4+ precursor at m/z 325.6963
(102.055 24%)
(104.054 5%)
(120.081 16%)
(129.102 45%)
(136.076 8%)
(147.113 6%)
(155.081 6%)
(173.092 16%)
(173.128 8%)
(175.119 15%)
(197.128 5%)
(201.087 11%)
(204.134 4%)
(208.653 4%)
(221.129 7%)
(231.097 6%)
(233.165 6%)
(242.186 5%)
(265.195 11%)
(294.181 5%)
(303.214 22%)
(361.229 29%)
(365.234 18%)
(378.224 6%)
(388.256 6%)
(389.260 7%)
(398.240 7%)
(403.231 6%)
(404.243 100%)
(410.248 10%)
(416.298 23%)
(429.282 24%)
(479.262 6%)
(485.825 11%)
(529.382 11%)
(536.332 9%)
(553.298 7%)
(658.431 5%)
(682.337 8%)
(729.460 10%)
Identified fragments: 175.119 [y1] | 303.214 [y2] | 416.298 [y3] | 208.653 [y3 2+] | 529.382 [y4] | 265.195 [y4 2+] | 658.431 [y5] | 729.460 [y6] | 365.234 [y6 2+] | 429.282 [y7 2+] | 485.825 [y8 2+] | 410.248 [y10 3+] | 201.087 [b2] | 553.298 [b5-H2O] | 173.092 [a2] | 102.055 [immonium E]
Proposed peptide: AEELKAELLKR - confident, 99%
Modifications: none | Formula: C57H102N16O18 | Calculated mass: 1298.7558 Da | Mass error: +0.2 ppm | Bonds covered: 10 of 10 | Protein: STAM-binding protein (STAMBP, O95630) | Order taken from the database: none

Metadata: The sample comes from Homo sapiens. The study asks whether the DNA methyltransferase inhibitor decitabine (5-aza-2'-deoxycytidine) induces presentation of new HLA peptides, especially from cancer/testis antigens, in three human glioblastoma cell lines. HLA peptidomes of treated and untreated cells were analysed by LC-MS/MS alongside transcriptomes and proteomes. Sample conditions: material: glioblastoma cell line cells. Fragmentation method: HCD.